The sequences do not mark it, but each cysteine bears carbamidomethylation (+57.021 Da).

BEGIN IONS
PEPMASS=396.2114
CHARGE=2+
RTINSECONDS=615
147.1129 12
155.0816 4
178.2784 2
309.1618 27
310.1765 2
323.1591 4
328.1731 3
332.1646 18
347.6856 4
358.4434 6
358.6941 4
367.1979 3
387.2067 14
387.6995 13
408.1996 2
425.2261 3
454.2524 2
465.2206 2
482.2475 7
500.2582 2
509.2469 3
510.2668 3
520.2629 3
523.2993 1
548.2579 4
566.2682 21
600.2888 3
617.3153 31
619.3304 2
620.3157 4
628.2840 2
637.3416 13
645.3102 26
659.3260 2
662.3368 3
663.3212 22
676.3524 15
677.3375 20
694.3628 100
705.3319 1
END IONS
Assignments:
147.1129: y1+
310.1765: y2+
367.1979: y3+
523.2993: y4+
637.3416: y5+
694.3628: y6+
347.6856: y6++
155.0816: b2+
425.2261: b4+
482.2475: b5+
645.3102: b6+
323.1591: b6++
620.3157: y5-NH3+
677.3375: y6-NH3+
408.1996: b4-NH3+
465.2206: b5-NH3+
628.2840: b6-NH3+
454.2524: a5+
617.3153: a6+
387.2067: parent-H2O++
387.6995: parent-NH3++
328.1731: internal GNR
Peptide matches: {"PGNRGYK": 0.99}
Molecular formula: C34H54N12O10
Monoisotopic mass: 790.4086 Da
Intensity explained: 66%
Bond coverage: 6 of 6
Precursor neutral mass: 790.408 Da
Peptide ends: one end was not made by the enzyme

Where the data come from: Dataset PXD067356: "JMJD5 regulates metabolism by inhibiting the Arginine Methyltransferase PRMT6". The study covers Homo sapiens and Mus musculus. PAC digest on HILIC beads (KingFisher) with trypsin; nanoLC on 25 cm Aurora C18 column, 70 min gradient; Orbitrap Fusion Lumos, DIA mode (45 windows). The sample: genotype: JMJD5 catalytically dead mutant. Proteins were cut into peptides with trypsin. Fragmentation was carried out by HCD, with Orbitrap Fusion Lumos as the instrument.